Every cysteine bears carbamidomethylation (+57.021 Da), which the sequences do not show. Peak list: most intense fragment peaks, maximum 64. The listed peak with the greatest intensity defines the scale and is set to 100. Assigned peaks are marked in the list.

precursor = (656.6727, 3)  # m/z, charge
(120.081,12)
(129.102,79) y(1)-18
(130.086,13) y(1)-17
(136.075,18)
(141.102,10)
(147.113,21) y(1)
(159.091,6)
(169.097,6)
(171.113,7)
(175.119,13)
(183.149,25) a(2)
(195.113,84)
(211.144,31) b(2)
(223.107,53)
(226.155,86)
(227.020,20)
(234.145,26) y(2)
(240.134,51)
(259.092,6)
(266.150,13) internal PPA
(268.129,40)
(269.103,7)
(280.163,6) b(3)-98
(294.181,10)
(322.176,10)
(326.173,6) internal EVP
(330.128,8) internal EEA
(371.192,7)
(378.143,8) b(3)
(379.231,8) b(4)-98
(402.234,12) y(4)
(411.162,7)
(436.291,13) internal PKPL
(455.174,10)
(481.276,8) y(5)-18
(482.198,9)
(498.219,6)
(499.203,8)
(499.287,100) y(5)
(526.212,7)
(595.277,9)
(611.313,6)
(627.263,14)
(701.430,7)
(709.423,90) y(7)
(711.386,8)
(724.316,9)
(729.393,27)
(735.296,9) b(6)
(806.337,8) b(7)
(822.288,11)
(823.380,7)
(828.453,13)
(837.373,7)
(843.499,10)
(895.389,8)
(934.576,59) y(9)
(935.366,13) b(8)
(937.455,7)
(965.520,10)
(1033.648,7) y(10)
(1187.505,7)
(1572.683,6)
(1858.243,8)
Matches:
1) LPS(+79.97)VEEAEVPKPLPPASK 0.98
Modifications: phosphorylation on S3 | Chemical formula: C86H143N20O30P | Calculated monoisotopic mass: 1967.0017 Da | Cleavages seen: 11 of 17 | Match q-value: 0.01 | Taxon: Homo sapiens | Residues the ladder does not order: L1-P2, V4-E6, P10-K11, P12-L13, P15-A16

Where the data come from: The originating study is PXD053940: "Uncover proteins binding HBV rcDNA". Organism(s): Homo sapiens. Host proteins taking part in repair of hepatitis B virus relaxed circular DNA into cccDNA were sought with an in vitro repair system. Streptavidin beads carrying biotinylated HBV rcDNA, or beads without rcDNA as control, were incubated with HepG2-NTCP-K7 cell extract, and the bound proteins were identified by mass spectrometry. Experimental condition: strain: HepG2-NTCP-K7; material: cell extract; time: 5 min; extract: streptavidin bead pull-down, urea elution. Proteins were subjected to digestion with trypsin. The peptide ions were fragmented by HCD; the mass spectrometer was Orbitrap Exploris 480.